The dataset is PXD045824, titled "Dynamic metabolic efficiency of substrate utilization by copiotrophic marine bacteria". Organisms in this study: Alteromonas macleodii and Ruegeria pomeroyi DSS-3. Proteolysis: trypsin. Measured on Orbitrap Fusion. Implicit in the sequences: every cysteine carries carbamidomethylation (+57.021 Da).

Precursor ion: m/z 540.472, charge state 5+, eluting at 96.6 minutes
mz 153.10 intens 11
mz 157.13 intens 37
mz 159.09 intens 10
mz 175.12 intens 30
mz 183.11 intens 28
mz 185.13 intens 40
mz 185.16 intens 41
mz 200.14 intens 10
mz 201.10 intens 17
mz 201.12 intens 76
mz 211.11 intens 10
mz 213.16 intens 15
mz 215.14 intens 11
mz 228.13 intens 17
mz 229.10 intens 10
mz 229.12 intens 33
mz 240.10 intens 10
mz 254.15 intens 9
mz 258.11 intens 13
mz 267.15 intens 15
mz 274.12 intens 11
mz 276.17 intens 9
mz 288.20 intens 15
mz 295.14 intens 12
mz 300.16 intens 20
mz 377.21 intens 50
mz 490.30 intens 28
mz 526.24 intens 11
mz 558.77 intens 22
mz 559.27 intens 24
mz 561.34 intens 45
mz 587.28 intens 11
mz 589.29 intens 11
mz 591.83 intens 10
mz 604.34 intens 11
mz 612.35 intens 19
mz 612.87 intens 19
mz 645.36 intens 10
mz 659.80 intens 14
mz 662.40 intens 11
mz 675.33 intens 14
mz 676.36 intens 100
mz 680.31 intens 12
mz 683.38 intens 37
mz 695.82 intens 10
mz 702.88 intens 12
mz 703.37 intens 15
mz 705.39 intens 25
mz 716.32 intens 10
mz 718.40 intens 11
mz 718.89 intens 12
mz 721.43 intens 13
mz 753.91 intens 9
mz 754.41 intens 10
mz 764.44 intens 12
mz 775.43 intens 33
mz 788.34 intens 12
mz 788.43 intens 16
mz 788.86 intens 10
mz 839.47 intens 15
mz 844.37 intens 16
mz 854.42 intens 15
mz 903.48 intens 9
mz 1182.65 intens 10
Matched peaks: 612.35 y5; 683.38 y6 +A; 839.47 y8 +GV; 229.12 b2 +EV; 764.44 y7-H2O; 211.11 b2-H2O; 201.12 a2
Best match: EVLPMVSQHIADHMAAEGVANTHLK (60%)
Measured neutral mass: 2697.324 Da
Probably co-isolated: LAESWEQVDALTTR, 3+, precursor 540.27. Ions: 175.12 y1; 185.13 b2; 276.17 y2; 377.21 y3; 490.30 y4; 561.34 y5; 587.28 b5; 676.36 y6; 716.32 b6; 775.43 y7